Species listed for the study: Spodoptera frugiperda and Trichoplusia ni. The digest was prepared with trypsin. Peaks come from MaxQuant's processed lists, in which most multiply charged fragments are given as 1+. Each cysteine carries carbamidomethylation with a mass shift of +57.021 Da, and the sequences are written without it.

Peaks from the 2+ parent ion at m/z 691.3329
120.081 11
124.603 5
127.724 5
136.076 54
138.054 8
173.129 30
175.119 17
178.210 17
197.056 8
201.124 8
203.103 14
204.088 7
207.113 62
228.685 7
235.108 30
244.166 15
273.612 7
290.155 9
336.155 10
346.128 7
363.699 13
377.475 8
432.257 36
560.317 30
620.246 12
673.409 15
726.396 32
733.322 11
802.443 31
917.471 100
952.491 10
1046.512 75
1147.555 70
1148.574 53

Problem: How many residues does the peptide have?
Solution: 12 residues in total.

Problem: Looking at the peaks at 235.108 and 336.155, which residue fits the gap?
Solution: The spacing of 101.047 matches threonine (T), whose residue mass is 101.048.

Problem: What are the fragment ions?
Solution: 175.119: y1, 432.257: y4, 560.317: y5, 802.443: y7, 917.471: y8, 1046.512: y9, 1147.555: y10, 235.108: b2, 336.155: b3, 207.113: a2, 136.076: imm(Y)

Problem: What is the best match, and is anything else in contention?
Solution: AYTEDELQSAVR, probability 99%

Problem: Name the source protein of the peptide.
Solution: Mushroom body large-type Kenyon cell-specific protein 1 isoform X1 (LOC118270242, A0A9R0EYJ2, Spodoptera frugiperda), residues 303 to 314 (other genes whose proteins hold it: 2).

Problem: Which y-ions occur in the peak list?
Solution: y1, y4, y5, y7, y8, y9 and y10.

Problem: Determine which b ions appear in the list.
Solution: b2 and b3.